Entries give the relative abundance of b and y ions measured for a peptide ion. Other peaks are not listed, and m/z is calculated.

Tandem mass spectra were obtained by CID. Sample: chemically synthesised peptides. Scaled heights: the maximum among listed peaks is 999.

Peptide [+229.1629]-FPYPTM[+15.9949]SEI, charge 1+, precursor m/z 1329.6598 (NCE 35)
953.428,999 <y8>
637.355,509 <b3>
693.312,370 <y6>
1198.565,310 <b8>
835.455,150 <b5>
982.491,80 <b6>
1069.523,70 <b7>
856.376,40 <y7>
377.239,30 <b1>
474.291,30 <b2>
734.407,10 <b4>

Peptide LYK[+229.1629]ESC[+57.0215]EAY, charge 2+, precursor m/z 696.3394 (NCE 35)
605.802,999 <b8++>
570.284,150 <b7++>
634.413,140 <b3>
763.455,100 <b4>
1010.518,90 <b6>
542.192,80 <y4>
850.487,80 <b5>
1115.524,50 <y7>
1139.560,40 <b7>
629.224,30 <y5>
758.266,30 <y6>
253.118,20 <y2>
505.763,20 <b6++>
558.266,20 <y7++>
639.797,20 <y8++>
277.155,10 <b2>
382.161,10 <y3>

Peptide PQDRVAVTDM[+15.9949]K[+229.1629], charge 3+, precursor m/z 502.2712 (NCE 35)
491.751,999 <b9++>
376.276,885 <y1>
640.348,856 <y9++>
766.421,856 <b7>
523.311,742 <y2>
370.197,714 <y4++>
638.338,657 <y3>
383.714,628 <b7++>
667.352,514 <b6>
334.180,485 <b6++>
434.238,457 <b8++>
704.377,457 <y10++>
739.386,457 <y4>
262.159,257 <y2++>
319.673,257 <y3++>
565.269,257 <b10++>
582.834,171 <y8++>
867.468,171 <b8>
226.119,114 <b2>
419.731,114 <y5++>
455.249,114 <y6++>
596.315,114 <b5>
249.127,86 <b4++>
298.661,86 <b5++>
341.146,86 <b3>
982.495,86 <b9>
838.454,57 <y5>
188.642,29 <y1++>

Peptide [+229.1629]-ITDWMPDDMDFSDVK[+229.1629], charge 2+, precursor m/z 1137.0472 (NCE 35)
1397.646,999 <y10>
559.329,929 <b3>
876.449,799 <b5>
1070.539,559 <y7>
1203.555,539 <b8>
824.472,519 <y5>
1714.765,519 <y12>
475.344,490 <y2>
1088.528,470 <b7>
745.408,450 <b4>
1185.566,350 <y8>
1449.623,350 <b10>
1798.750,350 <b13>
1528.686,220 <y11>
376.276,150 <y1>
1930.840,100 <y14>
677.403,90 <y4>
939.498,80 <y6>
1596.691,80 <b11>
343.254,70 <b1>
444.302,70 <b2>
1829.792,60 <y13>
1897.819,60 <b14>
1300.593,50 <y9>
973.501,40 <b6>
590.371,30 <y3>
1334.596,30 <b9>
699.326,20 <y10++>
764.847,10 <y11++>
915.400,10 <y13++>
1683.723,10 <b12>